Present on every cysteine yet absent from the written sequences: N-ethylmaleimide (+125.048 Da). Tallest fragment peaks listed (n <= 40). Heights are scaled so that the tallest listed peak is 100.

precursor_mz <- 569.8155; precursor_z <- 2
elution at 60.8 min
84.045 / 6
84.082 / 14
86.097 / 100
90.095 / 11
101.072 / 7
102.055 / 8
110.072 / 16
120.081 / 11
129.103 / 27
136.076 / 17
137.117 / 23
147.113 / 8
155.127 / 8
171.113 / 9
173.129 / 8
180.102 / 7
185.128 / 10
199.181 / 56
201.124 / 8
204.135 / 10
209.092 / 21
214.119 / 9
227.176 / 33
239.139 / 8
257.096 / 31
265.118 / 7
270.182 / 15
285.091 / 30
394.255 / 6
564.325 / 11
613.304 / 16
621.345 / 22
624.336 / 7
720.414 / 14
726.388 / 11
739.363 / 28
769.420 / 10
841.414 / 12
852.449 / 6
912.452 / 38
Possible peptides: {"LLADLGDAQSK(+8.01)": 0.99}
Modifications: a heavy SILAC label on K11
Molecular formula: C42[13C]6H83N11[15N]2O18
Calculated monoisotopic mass: 1137.6121 Da
Share of listed intensity explained: 47%
Taxon: Drosophila melanogaster
Observed mass: 1137.616 Da
Order not shown by the fragments: G6-S10
Matched peaks: 84.045 = imm Q-NH3, 86.097 = imm L/I, 101.072 = imm Q, 137.117 = y1-H2O, 155.127 = y1, 171.113 = internal LG, 185.128 = internal LA, 199.181 = a2, 227.176 = b2, 613.304 = y6, 726.388 = y7, 841.414 = y8, 912.452 = y9

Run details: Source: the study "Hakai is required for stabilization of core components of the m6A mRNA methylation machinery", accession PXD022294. The material is from Drosophila melanogaster. Conditions of this sample: strain: S2R+; material: cells; silac mix: Hakai knockdown (heavy) vs lacZ control knockdown (light), forward. Peptides were produced with trypsin as the protease. The mass spectrometer used was Q Exactive Plus, with HCD as the fragmentation method.